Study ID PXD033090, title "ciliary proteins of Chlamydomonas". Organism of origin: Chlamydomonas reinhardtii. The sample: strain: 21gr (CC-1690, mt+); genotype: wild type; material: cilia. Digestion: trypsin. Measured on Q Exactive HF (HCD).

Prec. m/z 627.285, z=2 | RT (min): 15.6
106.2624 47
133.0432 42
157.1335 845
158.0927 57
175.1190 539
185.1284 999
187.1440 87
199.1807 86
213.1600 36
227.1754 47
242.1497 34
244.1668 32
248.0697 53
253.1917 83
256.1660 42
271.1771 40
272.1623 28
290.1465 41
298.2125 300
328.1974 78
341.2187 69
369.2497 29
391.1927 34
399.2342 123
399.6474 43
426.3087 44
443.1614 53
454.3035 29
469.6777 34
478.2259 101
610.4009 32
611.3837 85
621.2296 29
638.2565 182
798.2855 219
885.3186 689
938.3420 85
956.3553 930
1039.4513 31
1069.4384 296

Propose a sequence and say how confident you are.
  ALIASC(+57.02)C(+57.02)STDR: 0.99

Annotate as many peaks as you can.
| m/z | ion |
|---|---|
| 175.12 | y1 |
| 290.15 | y2 |
| 391.19 | y3 |
| 478.23 | y4 |
| 638.26 | y5 |
| 798.29 | y6 |
| 399.65 | y6++ |
| 885.32 | y7 |
| 443.16 | y7++ |
| 956.36 | y8 |
| 1069.44 | y9 |
| 185.13 | b2 |
| 298.21 | b3 |
| 369.25 | b4 |
| 158.09 | y1-NH3 |
| 621.23 | y5-NH3 |
| 938.34 | y8-H2O |
| 469.68 | y8-H2O++ |
| 157.13 | a2 |
| 199.18 | int(LI-CO) |
| 227.18 | int(LI) |
| 248.07 | int(SC(+57.02)) |
| 272.16 | int(IAS) |
| 133.04 | immonium C(cam) |

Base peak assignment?
mz=185.1284; ion=b2; description=the first 2 residues (AL), charge 1+

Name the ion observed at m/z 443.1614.
Assignment for m/z 443.1614: y7++, i.e. the last 7 residues (SCCSTDR), charge 2+.